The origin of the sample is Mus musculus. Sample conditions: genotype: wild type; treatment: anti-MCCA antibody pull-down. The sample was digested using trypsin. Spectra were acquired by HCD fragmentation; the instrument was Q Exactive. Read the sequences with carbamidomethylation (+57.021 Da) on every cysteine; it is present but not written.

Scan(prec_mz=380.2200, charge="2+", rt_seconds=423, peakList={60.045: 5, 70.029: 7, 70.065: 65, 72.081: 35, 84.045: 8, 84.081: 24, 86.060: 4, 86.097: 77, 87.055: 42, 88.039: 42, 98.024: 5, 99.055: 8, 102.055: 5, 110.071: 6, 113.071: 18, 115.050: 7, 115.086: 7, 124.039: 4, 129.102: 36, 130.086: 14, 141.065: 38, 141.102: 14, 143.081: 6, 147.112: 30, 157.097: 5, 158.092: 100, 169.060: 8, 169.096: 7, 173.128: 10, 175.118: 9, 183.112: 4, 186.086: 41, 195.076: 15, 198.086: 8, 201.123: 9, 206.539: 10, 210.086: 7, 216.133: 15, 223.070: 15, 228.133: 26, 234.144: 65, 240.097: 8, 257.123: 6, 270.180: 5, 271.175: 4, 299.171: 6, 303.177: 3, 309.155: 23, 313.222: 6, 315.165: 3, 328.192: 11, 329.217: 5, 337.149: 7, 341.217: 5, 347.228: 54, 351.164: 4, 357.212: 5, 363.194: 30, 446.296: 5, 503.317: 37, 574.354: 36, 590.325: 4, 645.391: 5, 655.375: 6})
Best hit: NAAGVISK
Match confidence: confident, 99%
Molecular formula: C32H58N10O11; Precursor mass error: -4.2 ppm; Bond coverage: 7 of 7; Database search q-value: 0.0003; Source protein: Titin (Ttn, A2ASS6); Protein positions: 30809-30816; Organism: Mus musculus; Neutral mass: 758.425 Da; Stretches of unproven order: none
Marked peaks: 60.045 = S immonium | 72.081 = V immonium | 84.081 = K-NH3 immonium | 86.097 = L/I immonium | 87.055 = a(1) | 115.086 = int AA-CO | 129.102 = y(1)-H2O | 130.086 = y(1)-NH3 | 143.081 = int AA | 147.112 = y(1) | 157.097 = int GV | 158.092 = a(2) | 169.060 = b(2)-NH3 | 173.128 = int IS-CO | 183.112 = int IS-H2O | 186.086 = b(2) | 201.123 = int IS | 216.133 = y(2)-H2O | 228.133 = int AGV | 234.144 = y(2) | 240.097 = b(3)-NH3 | 257.123 = b(3) | 270.180 = int GVI | 299.171 = int AAGV | 329.217 = y(3)-H2O | 341.217 = int AGVI | 347.228 = y(3) | 357.212 = int GVIS | 446.296 = y(4) | 503.317 = y(5) | 574.354 = y(6) | 645.391 = y(7)